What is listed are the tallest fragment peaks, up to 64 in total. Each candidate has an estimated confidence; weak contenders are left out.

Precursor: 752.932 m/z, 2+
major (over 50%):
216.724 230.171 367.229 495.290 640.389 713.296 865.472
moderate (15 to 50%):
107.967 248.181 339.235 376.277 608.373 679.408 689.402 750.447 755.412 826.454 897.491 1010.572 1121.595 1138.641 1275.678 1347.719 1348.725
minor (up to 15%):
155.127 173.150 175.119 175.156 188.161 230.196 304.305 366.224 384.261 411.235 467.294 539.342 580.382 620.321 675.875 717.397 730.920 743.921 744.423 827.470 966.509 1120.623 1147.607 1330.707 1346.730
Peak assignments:
cleaved tag: 230.171
y3: 640.389
b1: 367.229
b2: 495.290
b6: 865.472
y6: 897.491
b3: 608.373
y7: 1010.572
y8: 1138.641
b4: 679.408
y5: 826.454
y1: 376.277
a1: 339.235
b5: 750.447
y4: 755.412
y8-17: 1121.595
parent-17^2: 744.423
parent-18^2: 743.921
y2: 539.342
a2: 467.294
a3: 580.382
y8-18: 1120.623
Sequence: (tmt)-HQLAADTYK(tmt), probability 99%
Molecular formula: C62[13C]8H111N15[15N]2O19
Monoisotopic mass: 1503.8451 Da
Explained intensity: 63%
Backbone bonds with an ion: 8 of 8
Protein: Somatotropin (Gh1, P01244)
Precursor neutral mass: 1503.849 Da
Termini: one end was not made by the enzyme
Order not shown by the fragments: none

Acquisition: Biological source: Rattus norvegicus. Sample conditions: material: adenohypophysis; multiplexed conditions: negative control and GnRH (gonadorelin) treated. Enzyme used for proteolysis: trypsin. Acquired on Q Exactive HF with HCD.